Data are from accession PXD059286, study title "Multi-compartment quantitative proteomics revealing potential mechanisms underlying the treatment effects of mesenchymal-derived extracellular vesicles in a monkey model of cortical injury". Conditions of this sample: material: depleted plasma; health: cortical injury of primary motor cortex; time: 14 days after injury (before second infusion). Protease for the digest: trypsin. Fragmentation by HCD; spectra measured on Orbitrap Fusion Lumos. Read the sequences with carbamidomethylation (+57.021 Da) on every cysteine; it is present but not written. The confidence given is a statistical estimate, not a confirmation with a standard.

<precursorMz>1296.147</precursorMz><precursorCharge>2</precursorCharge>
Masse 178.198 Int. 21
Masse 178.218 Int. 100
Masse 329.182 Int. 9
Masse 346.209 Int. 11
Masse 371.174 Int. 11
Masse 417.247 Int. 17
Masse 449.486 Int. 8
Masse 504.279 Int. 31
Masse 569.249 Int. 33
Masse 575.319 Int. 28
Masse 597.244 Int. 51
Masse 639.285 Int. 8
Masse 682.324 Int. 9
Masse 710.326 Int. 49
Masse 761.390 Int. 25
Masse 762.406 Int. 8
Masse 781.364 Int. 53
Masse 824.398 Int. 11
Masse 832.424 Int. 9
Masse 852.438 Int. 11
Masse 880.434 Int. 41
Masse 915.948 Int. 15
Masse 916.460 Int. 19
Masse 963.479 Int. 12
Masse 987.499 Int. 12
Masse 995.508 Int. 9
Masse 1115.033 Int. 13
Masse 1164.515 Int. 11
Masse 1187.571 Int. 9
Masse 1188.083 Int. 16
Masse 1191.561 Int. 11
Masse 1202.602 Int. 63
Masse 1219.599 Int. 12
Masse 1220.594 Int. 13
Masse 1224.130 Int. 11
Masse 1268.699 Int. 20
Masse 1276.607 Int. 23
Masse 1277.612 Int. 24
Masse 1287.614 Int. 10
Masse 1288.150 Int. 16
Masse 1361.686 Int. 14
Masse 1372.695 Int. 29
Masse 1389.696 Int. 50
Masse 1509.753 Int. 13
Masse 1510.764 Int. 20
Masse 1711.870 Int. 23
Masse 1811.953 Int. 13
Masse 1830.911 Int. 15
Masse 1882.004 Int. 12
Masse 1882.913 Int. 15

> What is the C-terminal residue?
Lysine, symbol K.

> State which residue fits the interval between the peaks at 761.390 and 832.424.
With a residue mass of 71.037, alanine (A) matches the gap of 71.034.

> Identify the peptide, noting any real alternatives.
(-17.03)-QYQGHLAVTTHGLPCLAWASAQAK
How sure: very high
Other possibilities: nothing close

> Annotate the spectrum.
y11+ 1202.602
b7+ 781.364
b5+ 597.244
b13+ 1389.696
b6+ 710.326
b8+ 880.434
a5+ 569.249
y5+ 504.279
y13+ 1372.695
y6+ 575.319
y7+ 761.390
b12+ M+1 1277.612
y16+ 1711.870
b12+ 1276.607
y14+ M+1 1510.764
y4+ 417.247
b22++ M+1 1188.083
b17++ 915.948
b17+ 1830.911
b11+ M+1 1220.594
y14+ 1509.753
b21-NH3++ 1115.033
b11+ 1219.599
b9-H2O+ 963.479
int(LPC) 371.174
y3+ 346.209
a8+ 852.438
precursor-NH3++ 1287.614
b22++ 1187.571
y3-NH3+ 329.182
y8+ 832.424

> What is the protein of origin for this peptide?
Prothrombin (F2, A0A5F8AUQ8), residues 264 to 287 (shared; other genes: 1).